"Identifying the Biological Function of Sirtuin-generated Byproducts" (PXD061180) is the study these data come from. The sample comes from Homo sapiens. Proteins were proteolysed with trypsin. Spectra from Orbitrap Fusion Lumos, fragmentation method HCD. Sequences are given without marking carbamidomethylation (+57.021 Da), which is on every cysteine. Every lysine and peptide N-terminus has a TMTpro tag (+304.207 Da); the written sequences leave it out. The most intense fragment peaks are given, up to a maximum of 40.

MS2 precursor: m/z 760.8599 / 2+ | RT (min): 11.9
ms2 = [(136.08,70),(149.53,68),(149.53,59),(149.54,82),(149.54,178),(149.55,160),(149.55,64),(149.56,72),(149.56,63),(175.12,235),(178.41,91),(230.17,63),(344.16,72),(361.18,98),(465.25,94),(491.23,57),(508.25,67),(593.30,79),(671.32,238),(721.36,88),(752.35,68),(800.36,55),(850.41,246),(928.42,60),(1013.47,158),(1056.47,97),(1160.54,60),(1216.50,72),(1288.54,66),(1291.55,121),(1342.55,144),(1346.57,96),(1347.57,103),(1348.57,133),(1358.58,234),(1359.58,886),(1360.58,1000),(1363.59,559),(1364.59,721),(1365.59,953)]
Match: CQQEYFGER
Est. probability: 99%
Next best: none
Calculated monoisotopic mass: 1519.7050 Da | Precursor error: +0.2 ppm | Explained intensity: 24% | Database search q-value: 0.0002 | Protein match: Amphiregulin (AREG, P15514) | Taxon: Homo sapiens | Observed mass: 1519.705 Da | Order taken from the database: G7-E8
Fragment ions: 850.41 b4; 671.32 y5; 175.12 y1; 1013.47 b5; 361.18 y3; 1056.47 y8; 465.25 b1; 721.36 b3; 593.30 b2; 344.16 y3-NH3; 136.08 immonium Y; 752.35 prec-NH3(2+); 508.25 y4; 928.42 y7; 1160.54 b6; 491.23 y4-NH3; 800.36 y6